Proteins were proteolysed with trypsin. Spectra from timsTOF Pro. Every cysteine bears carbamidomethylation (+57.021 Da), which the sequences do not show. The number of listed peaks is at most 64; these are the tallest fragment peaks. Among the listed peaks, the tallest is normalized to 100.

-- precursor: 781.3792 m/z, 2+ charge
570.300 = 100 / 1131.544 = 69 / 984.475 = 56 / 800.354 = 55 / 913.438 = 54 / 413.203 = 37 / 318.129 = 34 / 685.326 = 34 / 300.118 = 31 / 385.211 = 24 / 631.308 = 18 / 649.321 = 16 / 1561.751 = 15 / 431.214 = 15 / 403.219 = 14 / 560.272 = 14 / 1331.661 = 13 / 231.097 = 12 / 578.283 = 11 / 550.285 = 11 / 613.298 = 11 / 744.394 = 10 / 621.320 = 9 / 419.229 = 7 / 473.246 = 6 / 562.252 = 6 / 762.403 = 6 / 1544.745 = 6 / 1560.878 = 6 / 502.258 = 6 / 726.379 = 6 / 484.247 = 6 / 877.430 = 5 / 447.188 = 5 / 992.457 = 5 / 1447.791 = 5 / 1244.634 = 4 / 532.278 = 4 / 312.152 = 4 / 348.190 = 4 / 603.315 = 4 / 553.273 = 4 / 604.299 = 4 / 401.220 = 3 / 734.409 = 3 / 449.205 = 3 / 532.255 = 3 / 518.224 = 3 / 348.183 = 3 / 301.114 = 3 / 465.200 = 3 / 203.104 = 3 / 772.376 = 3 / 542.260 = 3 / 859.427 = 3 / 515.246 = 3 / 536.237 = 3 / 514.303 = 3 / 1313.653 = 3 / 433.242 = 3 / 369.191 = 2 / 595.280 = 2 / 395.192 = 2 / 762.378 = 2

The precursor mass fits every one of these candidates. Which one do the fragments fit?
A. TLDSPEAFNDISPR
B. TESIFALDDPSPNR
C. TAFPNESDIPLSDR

Final answer: B, TESIFALDDPSPNR. Ion types: b and y; matched: 0 for A, 17 for B and 0 for C.

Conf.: 0.99
Peak assignments: 570.300 y5, 1131.544 y10, 984.475 y9, 800.354 y7, 913.438 y8, 413.203 b4-H2O, 318.129 b3, 685.326 y6, 300.118 b3-H2O, 631.308 b6-H2O, 649.321 b6, 1561.751 parent, 431.214 b4, 403.219 a4, 560.272 b5-H2O, 1331.661 y12, 231.097 b2, 578.283 b5, 550.285 a5, 744.394 b7-H2O, 621.320 a6, 419.229 int SIFA, 473.246 y4, 762.403 b7, 877.430 b8, 992.457 b9, 1244.634 y11, 348.190 int SIF, 553.273 y5-NH3, 734.409 a7, 203.104 a2, 772.376 parent-H2O^2+, 859.427 b8-H2O, 1313.653 y12-H2O, 369.191 y3-NH3